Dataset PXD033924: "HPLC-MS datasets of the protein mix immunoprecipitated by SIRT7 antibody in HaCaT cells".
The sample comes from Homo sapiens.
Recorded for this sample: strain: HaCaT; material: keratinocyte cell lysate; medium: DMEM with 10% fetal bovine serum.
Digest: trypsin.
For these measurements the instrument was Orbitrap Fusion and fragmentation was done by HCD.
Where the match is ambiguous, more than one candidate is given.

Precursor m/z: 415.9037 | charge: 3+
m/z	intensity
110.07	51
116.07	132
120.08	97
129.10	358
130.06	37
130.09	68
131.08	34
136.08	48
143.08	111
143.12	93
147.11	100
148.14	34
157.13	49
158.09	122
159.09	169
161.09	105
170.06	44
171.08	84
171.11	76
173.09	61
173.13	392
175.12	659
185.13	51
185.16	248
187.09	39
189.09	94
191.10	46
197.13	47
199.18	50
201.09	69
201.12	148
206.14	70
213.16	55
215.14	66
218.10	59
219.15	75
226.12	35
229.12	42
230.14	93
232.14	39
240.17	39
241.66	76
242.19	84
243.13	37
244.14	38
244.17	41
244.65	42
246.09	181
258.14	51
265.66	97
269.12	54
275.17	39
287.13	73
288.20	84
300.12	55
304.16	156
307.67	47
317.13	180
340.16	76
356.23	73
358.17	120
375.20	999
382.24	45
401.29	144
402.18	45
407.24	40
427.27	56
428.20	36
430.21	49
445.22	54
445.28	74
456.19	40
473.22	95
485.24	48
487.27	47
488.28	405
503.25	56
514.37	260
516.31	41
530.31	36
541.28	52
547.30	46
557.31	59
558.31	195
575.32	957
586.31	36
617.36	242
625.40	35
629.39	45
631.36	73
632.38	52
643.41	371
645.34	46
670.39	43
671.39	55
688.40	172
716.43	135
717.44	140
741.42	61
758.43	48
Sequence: LKNMALSIAER
Confidence in the match: 98%
Modifications: none
Chemical formula: C53H96N16O16S
Calculated mass: 1244.6911 Da
Precursor error: -1.5 ppm
Cleavages seen: 9 of 10
From protein: Nuclear pore complex protein Nup93 (NUP93, Q8N1F7)
Order not shown by the fragments: L1-K2
Fragment assignments: 158.09 y1-17; 175.12 y1; 242.19 b2; 244.14 b4^2; 244.65 y4^2; 287.13 y2-17; 304.16 y2; 317.13 int NMA; 356.23 b3; 358.17 y3-17; 375.20 y3; 430.21 int NMAL; 445.22 int KNMA; 487.27 b4; 488.28 y4; 541.28 b5-17; 557.31 y5-18; 558.31 b5; 575.32 y5; 670.39 y6-18; 671.39 b6; 688.40 y6; 741.42 y7-18; 758.43 b7